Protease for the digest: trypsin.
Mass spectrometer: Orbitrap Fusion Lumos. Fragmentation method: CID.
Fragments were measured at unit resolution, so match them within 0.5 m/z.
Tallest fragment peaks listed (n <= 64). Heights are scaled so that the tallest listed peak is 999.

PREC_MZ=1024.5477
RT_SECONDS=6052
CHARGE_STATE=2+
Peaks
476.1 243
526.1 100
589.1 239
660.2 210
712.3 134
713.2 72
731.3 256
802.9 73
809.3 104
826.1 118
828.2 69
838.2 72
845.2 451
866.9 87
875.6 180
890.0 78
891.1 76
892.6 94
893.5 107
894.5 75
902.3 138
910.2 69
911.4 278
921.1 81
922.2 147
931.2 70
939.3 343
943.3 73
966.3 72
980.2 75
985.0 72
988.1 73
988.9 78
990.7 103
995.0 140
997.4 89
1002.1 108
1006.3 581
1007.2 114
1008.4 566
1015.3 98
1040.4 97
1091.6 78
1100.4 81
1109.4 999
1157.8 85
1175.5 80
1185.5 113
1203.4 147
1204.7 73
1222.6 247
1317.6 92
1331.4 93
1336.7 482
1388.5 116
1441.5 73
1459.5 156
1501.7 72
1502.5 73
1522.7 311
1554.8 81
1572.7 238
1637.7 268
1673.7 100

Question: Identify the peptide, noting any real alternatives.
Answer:
  LIALDGENLTYNAALTEVK: confident

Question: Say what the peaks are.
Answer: y4 at 476.1, b5 at 526.1, y5 at 589.1, y6 at 660.2, b7 at 712.3, y7 at 731.3, b8-NH3 at 809.3, b8 at 826.1, y8-NH3 at 828.2, y8 at 845.2, y17++ or a9 at 911.4, b9-NH3 at 922.2, b9 at 939.3, y9 at 1008.4, prec-H2O++ at 1015.3, b10 at 1040.4, y10-H2O at 1091.6, y10 at 1109.4, a11 at 1175.5, b11-H2O at 1185.5, b11 at 1203.4, y11-H2O at 1204.7, y11 at 1222.6, b12 at 1317.6, y12 at 1336.7, b13 at 1388.5, b14-H2O at 1441.5, b14 at 1459.5, y14 at 1522.7, b15-H2O at 1554.8, b15 at 1572.7, y15 at 1637.7, b16 at 1673.7

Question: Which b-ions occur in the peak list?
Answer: b5, b7, b8, b9, b10, b11, b12, b13, b14, b15 and b16.